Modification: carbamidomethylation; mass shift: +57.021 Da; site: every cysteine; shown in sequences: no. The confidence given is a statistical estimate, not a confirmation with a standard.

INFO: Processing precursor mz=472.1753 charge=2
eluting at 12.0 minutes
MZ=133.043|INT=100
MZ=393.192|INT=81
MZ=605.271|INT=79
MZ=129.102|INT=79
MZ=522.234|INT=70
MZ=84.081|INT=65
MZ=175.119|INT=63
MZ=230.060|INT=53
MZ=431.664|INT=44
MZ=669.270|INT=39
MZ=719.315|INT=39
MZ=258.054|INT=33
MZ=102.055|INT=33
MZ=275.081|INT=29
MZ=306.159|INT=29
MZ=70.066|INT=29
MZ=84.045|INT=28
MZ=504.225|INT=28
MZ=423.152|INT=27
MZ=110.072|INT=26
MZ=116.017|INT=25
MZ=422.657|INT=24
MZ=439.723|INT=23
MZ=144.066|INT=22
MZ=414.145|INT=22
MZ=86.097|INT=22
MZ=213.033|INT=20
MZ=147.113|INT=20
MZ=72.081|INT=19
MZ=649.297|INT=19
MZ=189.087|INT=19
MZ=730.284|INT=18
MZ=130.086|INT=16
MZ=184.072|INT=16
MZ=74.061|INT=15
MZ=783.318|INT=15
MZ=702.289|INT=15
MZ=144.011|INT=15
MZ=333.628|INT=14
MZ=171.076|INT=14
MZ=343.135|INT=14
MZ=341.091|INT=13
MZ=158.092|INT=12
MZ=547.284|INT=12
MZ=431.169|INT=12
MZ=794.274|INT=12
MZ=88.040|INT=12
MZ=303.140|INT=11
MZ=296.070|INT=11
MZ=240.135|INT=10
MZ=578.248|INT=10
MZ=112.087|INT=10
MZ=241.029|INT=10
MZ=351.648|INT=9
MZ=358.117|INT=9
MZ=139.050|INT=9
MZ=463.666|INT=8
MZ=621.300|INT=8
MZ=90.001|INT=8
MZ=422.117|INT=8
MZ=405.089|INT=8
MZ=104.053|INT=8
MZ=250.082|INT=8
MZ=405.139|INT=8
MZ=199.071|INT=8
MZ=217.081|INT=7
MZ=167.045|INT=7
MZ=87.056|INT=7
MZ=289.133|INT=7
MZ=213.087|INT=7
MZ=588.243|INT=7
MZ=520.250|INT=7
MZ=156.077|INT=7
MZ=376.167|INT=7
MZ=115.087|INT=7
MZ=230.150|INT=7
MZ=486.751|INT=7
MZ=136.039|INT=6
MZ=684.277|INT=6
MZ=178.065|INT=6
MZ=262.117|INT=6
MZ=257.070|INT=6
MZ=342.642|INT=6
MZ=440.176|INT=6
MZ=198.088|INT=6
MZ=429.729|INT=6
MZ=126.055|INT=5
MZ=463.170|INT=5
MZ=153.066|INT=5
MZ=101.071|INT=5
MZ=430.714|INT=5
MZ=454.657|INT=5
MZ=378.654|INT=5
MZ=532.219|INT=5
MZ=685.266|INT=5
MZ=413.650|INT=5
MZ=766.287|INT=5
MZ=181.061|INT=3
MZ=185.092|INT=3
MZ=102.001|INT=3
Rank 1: CNM[+15.9949]ESMR 99%
Mods: oxidation on M3
Precursor error: +0.3 ppm
Matched intensity: 43%
Bond coverage: 6 of 6
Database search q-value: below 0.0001
Measured neutral mass: 942.336 Da
Peaks accounted for: y1+ 175.12 | y2+ 306.16 | y3+ 393.19 | y4+ 522.23 | y5+ 669.27 | y6+ 783.32 | b2+ 275.08 | b3+ 422.12 | y1-NH3+ 158.09 | y2-NH3+ 289.13 | y3-NH3+ 376.17 | y4-H2O+ 504.23 | y5-CH4SO+ 605.27 | y6-CH4SO+ 719.32 | y6-NH3+ 766.29 | b2-H2O+ 257.07 | b2-NH3+ 258.05 | b3-CH4SO+ 358.12 | b3-NH3+ 405.09 | a1+ 133.04 | precursor-CH4SO++ 440.18 | precursor-H2O++ 463.17 | precursor-NH3++ 463.67 | Imm-E-H2O 84.05 | Imm-N 87.06 | Imm-E 102.06 | Imm-M 104.05 | Imm-R-NH3 112.09

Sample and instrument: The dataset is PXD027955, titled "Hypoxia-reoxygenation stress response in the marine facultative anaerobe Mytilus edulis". Derived from Mytilus edulis. Sample details: material: digestive gland mitochondria; extract: phosphoprotein enrichment; treatment: normoxic control. Proteolytic enzyme: trypsin. These spectra were measured on Q Exactive.